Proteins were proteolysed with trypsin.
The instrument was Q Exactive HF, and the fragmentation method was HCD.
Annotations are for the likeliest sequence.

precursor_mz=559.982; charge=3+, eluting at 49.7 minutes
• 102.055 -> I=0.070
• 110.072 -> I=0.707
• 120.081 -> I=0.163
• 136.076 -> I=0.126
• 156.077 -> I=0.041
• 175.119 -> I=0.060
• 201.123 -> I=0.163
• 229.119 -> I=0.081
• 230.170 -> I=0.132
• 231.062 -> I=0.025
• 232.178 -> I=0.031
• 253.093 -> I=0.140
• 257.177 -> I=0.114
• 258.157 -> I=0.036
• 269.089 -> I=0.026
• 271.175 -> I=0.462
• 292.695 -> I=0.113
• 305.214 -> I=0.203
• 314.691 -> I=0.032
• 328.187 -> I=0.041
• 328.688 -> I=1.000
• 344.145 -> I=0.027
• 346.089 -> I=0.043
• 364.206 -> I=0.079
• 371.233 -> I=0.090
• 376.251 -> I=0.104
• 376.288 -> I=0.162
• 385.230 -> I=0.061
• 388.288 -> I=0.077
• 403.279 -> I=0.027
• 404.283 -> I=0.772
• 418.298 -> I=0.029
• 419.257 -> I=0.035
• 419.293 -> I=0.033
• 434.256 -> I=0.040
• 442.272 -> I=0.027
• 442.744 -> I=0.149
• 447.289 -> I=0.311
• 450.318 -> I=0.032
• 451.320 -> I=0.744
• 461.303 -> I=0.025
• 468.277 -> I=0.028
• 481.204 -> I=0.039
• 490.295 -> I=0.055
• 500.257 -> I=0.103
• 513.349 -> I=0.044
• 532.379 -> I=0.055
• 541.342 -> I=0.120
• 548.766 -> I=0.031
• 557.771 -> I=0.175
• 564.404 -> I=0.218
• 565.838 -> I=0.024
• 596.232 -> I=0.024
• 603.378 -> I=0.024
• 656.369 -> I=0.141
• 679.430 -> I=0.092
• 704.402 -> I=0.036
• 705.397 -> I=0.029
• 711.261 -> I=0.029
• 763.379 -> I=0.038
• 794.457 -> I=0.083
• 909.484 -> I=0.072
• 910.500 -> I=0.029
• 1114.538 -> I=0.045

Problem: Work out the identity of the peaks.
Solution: 110.072 immonium H, 201.123 DL-CO internal, 229.119 DL internal, 231.062 DD internal, 253.093 HD internal, 271.175 b2^2, 305.214 cleaved tag, 328.688 b3^2, 344.145 DLD internal, 346.089 DDD internal, 376.288 a1, 385.230 b4^2, 404.283 b1, 442.744 b5^2, 451.320 y1, 481.204 HDLD internal, 500.257 b6^2, 513.349 a2, 541.342 b2, 548.766 b7-H2O^2, 557.771 b7^2, 564.404 y2, 656.369 b3, 679.430 y3, 794.457 y4, 909.484 y5, 1114.538 b7

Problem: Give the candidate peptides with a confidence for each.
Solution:
1) (+304.21)-VHDLDDDIK(+304.21) (secure)

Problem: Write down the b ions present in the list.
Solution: b1, b2, b3, b4, b5, b6 and b7.